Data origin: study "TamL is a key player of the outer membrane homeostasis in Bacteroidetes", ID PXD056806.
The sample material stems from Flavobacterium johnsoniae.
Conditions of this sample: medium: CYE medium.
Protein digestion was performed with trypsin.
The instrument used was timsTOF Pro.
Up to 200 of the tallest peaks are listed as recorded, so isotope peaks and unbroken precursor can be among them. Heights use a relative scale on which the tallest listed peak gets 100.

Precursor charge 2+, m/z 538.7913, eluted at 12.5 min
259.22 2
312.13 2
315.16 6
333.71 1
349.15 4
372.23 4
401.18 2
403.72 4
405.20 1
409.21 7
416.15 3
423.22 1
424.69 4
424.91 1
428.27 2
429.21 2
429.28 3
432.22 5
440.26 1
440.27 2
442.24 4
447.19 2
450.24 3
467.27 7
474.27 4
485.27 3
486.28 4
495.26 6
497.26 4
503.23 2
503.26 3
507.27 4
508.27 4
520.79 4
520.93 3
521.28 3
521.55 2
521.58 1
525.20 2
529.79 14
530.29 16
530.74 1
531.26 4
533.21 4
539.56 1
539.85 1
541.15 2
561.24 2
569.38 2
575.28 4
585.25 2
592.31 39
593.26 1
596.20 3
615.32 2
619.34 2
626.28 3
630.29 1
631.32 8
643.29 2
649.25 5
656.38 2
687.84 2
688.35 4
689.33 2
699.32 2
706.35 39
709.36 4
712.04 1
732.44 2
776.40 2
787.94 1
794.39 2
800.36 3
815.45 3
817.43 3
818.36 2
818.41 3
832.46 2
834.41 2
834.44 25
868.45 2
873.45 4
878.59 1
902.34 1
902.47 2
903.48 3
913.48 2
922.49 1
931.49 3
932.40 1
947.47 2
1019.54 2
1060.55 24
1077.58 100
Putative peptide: EIKNPYQGK 0.99
Elemental formula: C48H77N13O15 | Calculated monoisotopic mass: 1075.5662 Da | Bond coverage: 6 of 8 | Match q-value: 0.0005 | Source protein: Hypothetical lipoprotein (Fjoh_3066, A5FFE1) | Observed mass: 1075.568 Da | Order not fixed by the main ion series: Y6-Q7, G8-K9
Fragment matches: y3-NH3 at 315.16; int YQG at 349.15; y7-NH3 2+ at 409.21; b4-H2O at 467.27; y8 2+ at 474.27; b4 at 485.27; y4 at 495.26; int NPYQ at 503.23; precursor-H2O 2+ at 529.79; precursor-NH3 2+ at 530.29; y5-NH3 at 575.28; y5 at 592.31; y6-NH3 at 689.33; y6 at 706.35; y7-NH3 at 817.43; y7 at 834.44; b7 at 873.45